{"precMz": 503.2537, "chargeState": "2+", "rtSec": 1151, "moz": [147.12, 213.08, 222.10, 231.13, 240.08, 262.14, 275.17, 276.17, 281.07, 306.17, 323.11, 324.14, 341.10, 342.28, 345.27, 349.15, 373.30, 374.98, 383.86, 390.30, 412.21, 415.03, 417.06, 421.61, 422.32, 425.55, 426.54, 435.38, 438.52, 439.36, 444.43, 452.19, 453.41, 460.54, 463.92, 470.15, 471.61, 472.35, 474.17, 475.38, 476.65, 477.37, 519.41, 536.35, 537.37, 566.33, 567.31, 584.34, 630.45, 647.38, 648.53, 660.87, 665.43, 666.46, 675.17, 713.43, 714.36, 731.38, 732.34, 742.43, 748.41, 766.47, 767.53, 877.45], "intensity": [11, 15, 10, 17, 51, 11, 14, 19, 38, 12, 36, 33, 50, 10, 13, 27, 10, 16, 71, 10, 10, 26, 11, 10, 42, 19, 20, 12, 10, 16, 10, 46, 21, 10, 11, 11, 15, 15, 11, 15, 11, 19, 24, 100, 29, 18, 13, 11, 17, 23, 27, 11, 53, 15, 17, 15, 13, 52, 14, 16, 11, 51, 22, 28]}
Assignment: (-17.03)-QQTENFKK, 0.99
Modifications: cyclisation to pyroglutamate on the N-terminus
Share of listed intensity explained: 55%
Bonds covered: 6 of 7
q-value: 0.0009
Protein match: 60S ribosomal protein L7 (TCDM_01378, V5DR72)
Organism: Trypanosoma cruzi
Neutral mass: 1004.493 Da
Peak identities: [(147.12, "y1"), (222.10, "b2-H2O"), (240.08, "b2"), (275.17, "y2"), (323.11, "b3-H2O"), (341.10, "b3"), (383.86, "y6^2"), (422.32, "y3"), (452.19, "b4-H2O"), (470.15, "b4"), (536.35, "y4"), (537.37, "y4 iso1"), (566.33, "b5-H2O"), (584.34, "b5"), (647.38, "y5-H2O"), (665.43, "y5"), (666.46, "y5 iso1"), (713.43, "b6-H2O"), (731.38, "b6"), (732.34, "b6 iso1"), (748.41, "y6-H2O"), (766.47, "y6"), (767.53, "y6 iso1"), (877.45, "y7-NH3")]

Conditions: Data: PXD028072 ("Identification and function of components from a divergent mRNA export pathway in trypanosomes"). The sample was taken from Trypanosoma cruzi Dm28c. The peptides come from proteins digested with trypsin. Acquisition instrument: LTQ Orbitrap XL ETD. Fragment masses are of low resolution, good to about 0.5 m/z.